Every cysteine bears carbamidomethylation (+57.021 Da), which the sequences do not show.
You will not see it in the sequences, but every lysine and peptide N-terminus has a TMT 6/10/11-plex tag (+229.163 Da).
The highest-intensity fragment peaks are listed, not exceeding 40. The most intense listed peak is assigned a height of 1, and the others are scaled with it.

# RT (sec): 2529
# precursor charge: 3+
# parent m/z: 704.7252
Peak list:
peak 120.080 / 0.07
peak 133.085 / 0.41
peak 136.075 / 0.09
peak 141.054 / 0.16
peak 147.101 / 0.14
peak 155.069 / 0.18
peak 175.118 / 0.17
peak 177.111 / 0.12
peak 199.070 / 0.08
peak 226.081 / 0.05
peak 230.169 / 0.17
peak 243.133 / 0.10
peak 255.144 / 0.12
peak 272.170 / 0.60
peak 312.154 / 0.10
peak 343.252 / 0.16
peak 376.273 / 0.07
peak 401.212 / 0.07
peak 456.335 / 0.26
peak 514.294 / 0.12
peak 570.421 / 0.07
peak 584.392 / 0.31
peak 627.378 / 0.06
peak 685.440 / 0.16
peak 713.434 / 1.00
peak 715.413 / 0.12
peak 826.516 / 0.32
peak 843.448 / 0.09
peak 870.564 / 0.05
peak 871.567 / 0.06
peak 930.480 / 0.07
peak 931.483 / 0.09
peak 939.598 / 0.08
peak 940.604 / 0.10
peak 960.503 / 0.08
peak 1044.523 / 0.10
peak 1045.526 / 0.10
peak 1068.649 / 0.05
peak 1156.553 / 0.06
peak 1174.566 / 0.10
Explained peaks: 175.118 -> y1, 230.169 -> tag ion, 243.133 -> int EI, 255.144 -> y2-NH3, 272.170 -> y2, 343.252 -> b1, 401.212 -> y3, 456.335 -> b2, 514.294 -> y4, 584.392 -> b3, 627.378 -> y5, 685.440 -> a4, 713.434 -> b4, 826.516 -> b5, 843.448 -> y7, 930.480 -> y8, 939.598 -> b6, 1044.523 -> y9, 1045.526 -> y9 13C, 1068.649 -> b7
Peptide call: LLQEILENSESLLEPR (confidence 99%)
Modifications: only the fixed ones
Monoisotopic mass: 2111.1677 Da
Precursor error: -6.6 ppm
Share of listed intensity explained: 65%
Cleavages seen: 14 of 15
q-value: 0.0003
Order taken from the database: E10-S11

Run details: Proteolysis was carried out with trypsin. The experiment used HCD for fragmentation.